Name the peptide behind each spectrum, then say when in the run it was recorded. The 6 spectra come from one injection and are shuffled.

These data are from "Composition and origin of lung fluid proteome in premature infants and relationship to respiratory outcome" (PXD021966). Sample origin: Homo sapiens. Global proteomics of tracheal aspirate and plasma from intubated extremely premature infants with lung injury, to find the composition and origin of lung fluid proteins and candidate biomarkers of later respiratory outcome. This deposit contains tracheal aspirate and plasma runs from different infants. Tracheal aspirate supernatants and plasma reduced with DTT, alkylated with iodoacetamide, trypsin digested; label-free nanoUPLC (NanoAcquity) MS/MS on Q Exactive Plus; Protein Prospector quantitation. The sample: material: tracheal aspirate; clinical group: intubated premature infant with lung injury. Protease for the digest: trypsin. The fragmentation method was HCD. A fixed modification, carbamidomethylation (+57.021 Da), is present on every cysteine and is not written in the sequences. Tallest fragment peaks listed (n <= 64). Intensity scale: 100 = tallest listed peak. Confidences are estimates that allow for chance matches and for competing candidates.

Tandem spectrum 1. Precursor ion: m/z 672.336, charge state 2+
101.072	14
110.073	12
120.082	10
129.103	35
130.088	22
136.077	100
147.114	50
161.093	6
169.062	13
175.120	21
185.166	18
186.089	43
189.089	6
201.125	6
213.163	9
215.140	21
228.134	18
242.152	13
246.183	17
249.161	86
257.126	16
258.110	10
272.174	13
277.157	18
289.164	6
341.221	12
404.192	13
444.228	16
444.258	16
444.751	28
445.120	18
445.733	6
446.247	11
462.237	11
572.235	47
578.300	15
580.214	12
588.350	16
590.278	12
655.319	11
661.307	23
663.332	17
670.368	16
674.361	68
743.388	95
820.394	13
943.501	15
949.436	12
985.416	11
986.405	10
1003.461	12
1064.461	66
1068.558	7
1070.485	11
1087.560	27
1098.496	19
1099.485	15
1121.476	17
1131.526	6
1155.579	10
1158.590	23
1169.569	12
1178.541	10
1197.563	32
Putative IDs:
1. GQAGSSIPSTWPR [very high]
Fragment assignments: 175.12 = y1 | 272.17 = y2 | 743.39 = y6 | 943.50 = y8 | 1087.56 = y10 | 1158.59 = y11 | 186.09 = b2 | 257.13 = b3 | 1169.57 = b12 | 169.06 = b2-NH3 | 663.33 = parent-H2O++ | 101.07 = Q immonium
tR = 50.3 min

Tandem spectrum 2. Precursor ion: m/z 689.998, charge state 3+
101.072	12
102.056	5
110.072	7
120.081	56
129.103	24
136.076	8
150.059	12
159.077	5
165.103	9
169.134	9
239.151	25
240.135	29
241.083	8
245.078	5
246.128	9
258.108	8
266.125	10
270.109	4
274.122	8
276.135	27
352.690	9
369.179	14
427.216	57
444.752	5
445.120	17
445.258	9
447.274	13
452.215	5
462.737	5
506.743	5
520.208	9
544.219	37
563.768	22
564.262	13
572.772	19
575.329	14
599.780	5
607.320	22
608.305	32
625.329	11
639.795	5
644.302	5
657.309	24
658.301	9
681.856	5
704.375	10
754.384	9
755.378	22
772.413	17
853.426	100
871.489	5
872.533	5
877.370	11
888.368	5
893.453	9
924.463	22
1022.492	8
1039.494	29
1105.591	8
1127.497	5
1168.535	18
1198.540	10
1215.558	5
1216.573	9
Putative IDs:
1. QKPDGVFQEDAPVIHQEM [very high]
Fragment assignments: 150.06 = y1 | 544.22 = y4 | 657.31 = y5 | 853.43 = y7 | 427.22 = y7++ | 924.46 = y8 | 462.74 = y8++ | 1039.49 = y9 | 1168.54 = y10 | 625.33 = b6 | 772.41 = b7 | 572.77 = b10++ | 1215.56 = b11 | 639.80 = y11-H2O++ | 239.15 = b2-H2O | 240.14 = b2-NH3 | 452.22 = b4-NH3 | 607.32 = b6-H2O | 608.31 = b6-NH3 | 754.38 = b7-H2O | 755.38 = b7-NH3 | 506.74 = b9-NH3++ | 1127.50 = b10-NH3 | 563.77 = b10-H2O++ | 564.26 = b10-NH3++ | 1198.54 = b11-NH3 | 599.78 = b11-NH3++ | 101.07 = a1 | 245.08 = int. ED | 258.11 = int. QE | 266.13 = int. HQ | 270.11 = int. PDG | 276.14 = int. FQ | 369.18 = int. PDGV | 447.27 = int. PVIH | 520.21 = int. FQED | 575.33 = int. PVIHQ | 644.30 = int. PDGVFQ | 704.38 = int. PVIHQE | 102.06 = E immonium | 110.07 = H immonium | 120.08 = F immonium
tR = 58.2 min

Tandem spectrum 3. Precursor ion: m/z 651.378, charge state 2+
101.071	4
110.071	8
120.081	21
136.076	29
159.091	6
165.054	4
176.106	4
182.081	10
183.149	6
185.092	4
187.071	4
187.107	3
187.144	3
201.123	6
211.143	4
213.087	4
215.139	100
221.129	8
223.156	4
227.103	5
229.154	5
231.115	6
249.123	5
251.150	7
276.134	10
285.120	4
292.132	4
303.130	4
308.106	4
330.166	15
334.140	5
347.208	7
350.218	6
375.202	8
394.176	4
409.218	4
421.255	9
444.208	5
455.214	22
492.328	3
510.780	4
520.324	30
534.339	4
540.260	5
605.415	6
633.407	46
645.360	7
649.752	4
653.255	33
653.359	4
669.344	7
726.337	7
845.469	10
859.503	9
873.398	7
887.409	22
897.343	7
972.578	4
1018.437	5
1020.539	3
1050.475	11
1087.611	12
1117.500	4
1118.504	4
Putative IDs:
1. HIVAVLPEIDPV [very high]
Fragment assignments: 215.14 = y2 | 330.17 = y3 | 669.34 = y6 | 251.15 = b2 | 350.22 = b3 | 421.26 = b4 | 520.32 = b5 | 633.41 = b6 | 859.50 = b8 | 972.58 = b9 | 1087.61 = b10 | 223.16 = a2 | 492.33 = a5 | 605.42 = a6 | 183.15 = int. LP-CO | 185.09 = int. DP-CO | 211.14 = int. LP | 213.09 = int. DP | 227.10 = int. PE | 455.21 = int. PEID | 110.07 = H immonium
tR = 75.2 min

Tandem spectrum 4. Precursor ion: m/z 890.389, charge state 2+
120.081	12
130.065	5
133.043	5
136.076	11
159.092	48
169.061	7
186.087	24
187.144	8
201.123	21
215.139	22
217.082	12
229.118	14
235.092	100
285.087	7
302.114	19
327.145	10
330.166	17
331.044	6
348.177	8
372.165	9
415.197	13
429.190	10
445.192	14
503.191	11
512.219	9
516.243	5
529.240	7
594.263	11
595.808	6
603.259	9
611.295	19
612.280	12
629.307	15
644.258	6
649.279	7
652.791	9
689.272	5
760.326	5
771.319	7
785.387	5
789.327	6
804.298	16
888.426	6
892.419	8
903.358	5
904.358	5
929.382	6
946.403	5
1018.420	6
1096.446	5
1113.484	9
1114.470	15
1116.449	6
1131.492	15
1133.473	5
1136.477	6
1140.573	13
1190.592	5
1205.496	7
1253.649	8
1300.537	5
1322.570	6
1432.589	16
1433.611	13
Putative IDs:
1. GQWGTVCDNLWDLTD [very high]
Fragment assignments: 235.09 = y2 | 348.18 = y3 | 649.28 = y5 | 186.09 = b2 | 372.17 = b3 | 429.19 = b4 | 629.31 = b6 | 789.33 = b7 | 904.36 = b8 | 1018.42 = b9 | 1131.49 = b10 | 1432.59 = b12 | 217.08 = y2-H2O | 330.17 = y3-H2O | 445.19 = y4-H2O | 1133.47 = y9-H2O | 169.06 = b2-NH3 | 512.22 = b5-H2O | 611.30 = b6-H2O | 612.28 = b6-NH3 | 771.32 = b7-H2O | 1113.48 = b10-H2O | 1114.47 = b10-NH3 | 1300.54 = b11-NH3 | 187.14 = int. LT-CO | 201.12 = int. TV | 215.14 = int. LT | 229.12 = int. DL | 302.11 = int. WD | 415.20 = int. LWD | 503.19 = int. CDNL | 516.24 = int. WDLT | 529.24 = int. DNLW | 133.04 = C(cam) immonium | 159.09 = W immonium
tR = 92.1 min

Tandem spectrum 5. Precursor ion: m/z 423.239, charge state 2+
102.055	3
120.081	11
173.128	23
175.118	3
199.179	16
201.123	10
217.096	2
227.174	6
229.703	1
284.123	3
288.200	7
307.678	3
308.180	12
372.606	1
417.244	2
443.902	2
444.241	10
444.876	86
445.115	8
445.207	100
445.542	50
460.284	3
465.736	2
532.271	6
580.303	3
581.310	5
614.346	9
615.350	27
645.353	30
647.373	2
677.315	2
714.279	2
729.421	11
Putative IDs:
1. TVIDEIR [very high]
Fragment assignments: 175.12 = y1 | 288.20 = y2 | 417.24 = y3 | 532.27 = y4 | 645.35 = y5 | 201.12 = b2 | 173.13 = a2 | 102.06 = E immonium
tR = 44.2 min

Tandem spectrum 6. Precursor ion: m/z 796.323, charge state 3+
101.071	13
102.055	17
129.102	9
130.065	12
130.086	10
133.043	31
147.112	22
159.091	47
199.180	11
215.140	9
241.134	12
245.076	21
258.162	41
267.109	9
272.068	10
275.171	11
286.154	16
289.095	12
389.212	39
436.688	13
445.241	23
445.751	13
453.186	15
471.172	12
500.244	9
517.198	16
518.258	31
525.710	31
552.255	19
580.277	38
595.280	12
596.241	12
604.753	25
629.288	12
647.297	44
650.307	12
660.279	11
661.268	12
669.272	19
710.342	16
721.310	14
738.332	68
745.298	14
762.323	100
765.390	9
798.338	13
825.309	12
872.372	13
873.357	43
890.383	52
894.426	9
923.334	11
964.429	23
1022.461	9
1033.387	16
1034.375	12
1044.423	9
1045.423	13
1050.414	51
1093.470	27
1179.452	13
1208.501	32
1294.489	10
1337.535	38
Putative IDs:
1. WVEHWPEEDECQDEENQK [very high]
Fragment assignments: 147.11 = y1 | 275.17 = y2 | 389.21 = y3 | 518.26 = y4 | 647.30 = y5 | 762.32 = y6 | 890.38 = y7 | 1050.41 = y8 | 525.71 = y8++ | 1179.45 = y9 | 1294.49 = y10 | 825.31 = y13++ | 286.15 = b2 | 552.26 = b4 | 738.33 = b5 | 964.43 = b7 | 1093.47 = b8 | 1208.50 = b9 | 604.75 = b9++ | 1337.54 = b10 | 669.27 = b10++ | 129.10 = y1-H2O | 130.09 = y1-NH3 | 500.24 = y4-H2O | 629.29 = y5-H2O | 745.30 = y6-NH3 | 872.37 = y7-H2O | 873.36 = y7-NH3 | 436.69 = y7-H2O++ | 1033.39 = y8-NH3 | 517.20 = y8-NH3++ | 258.16 = a2 | 710.34 = a5 | 245.08 = int. ED | 267.11 = int. EH | 289.10 = int. CQ | 453.19 = int. EHW | 471.17 = int. PEED | 101.07 = Q immonium | 102.06 = E immonium | 133.04 = C(cam) immonium | 159.09 = W immonium
tR = 51.6 min